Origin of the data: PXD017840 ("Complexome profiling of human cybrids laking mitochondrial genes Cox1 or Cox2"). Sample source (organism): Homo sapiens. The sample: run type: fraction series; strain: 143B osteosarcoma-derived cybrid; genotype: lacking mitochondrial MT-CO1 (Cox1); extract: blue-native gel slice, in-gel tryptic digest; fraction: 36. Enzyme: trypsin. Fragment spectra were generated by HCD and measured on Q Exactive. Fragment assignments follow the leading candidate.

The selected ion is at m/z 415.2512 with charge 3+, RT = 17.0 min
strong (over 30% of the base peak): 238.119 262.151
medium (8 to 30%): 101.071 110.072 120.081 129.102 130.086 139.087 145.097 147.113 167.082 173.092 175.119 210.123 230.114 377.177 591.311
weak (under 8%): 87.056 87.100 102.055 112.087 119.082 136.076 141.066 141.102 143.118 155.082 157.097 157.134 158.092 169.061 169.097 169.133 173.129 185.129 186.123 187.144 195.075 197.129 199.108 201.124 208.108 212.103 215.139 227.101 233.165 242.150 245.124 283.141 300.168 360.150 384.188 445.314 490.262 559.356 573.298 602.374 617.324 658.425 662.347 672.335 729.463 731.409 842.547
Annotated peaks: y1 +K (147.113), y3 +K[Carbamidomethyl]I (445.314), y4 +N (559.356), y5 +V (658.425), y6 +A (729.463), y7 +L (842.547), b2 +TA (173.092), y1-H2O (129.102), y1-NH3 (130.086), b2-H2O (155.082), b4-H2O (384.188), a2 (145.097), imm. N (87.056), imm. Q (101.071)
Call: TATQLAVNK[Carbamidomethyl]IK (tentative, 40%)
Precursor neutral mass: 1242.732 Da